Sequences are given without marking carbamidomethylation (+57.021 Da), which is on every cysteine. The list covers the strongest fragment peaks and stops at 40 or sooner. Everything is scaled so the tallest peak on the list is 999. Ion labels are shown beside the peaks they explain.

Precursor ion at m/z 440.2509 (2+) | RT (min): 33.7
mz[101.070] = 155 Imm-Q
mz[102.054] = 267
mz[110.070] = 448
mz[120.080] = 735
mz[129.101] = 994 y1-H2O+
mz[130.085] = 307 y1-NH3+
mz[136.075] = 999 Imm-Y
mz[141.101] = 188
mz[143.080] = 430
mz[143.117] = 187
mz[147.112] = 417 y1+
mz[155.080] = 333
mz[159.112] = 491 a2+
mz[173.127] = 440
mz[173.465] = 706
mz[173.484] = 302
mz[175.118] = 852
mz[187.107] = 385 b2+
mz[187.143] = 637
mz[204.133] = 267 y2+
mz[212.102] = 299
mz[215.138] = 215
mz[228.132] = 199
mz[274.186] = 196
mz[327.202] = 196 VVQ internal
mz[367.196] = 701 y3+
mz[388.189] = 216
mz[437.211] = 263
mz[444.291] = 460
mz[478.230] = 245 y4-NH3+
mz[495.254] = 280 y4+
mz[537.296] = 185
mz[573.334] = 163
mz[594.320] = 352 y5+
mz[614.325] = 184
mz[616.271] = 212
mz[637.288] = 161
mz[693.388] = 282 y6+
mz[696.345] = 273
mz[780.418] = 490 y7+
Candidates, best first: {"VSVVQYGK": "99%"}
Mods: none; Theoretical neutral mass: 878.4862 Da; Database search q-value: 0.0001

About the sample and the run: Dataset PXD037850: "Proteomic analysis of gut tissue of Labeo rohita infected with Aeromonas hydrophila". Sample from Labeo rohita. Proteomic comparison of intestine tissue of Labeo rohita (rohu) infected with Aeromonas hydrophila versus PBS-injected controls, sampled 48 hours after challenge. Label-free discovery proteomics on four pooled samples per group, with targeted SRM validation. Sample conditions: material: intestine tissue; treatment: vehicle (PBS injection); time: 48 hours post infection. Digestion was done with trypsin. Run on Orbitrap Fusion, fragmented with HCD.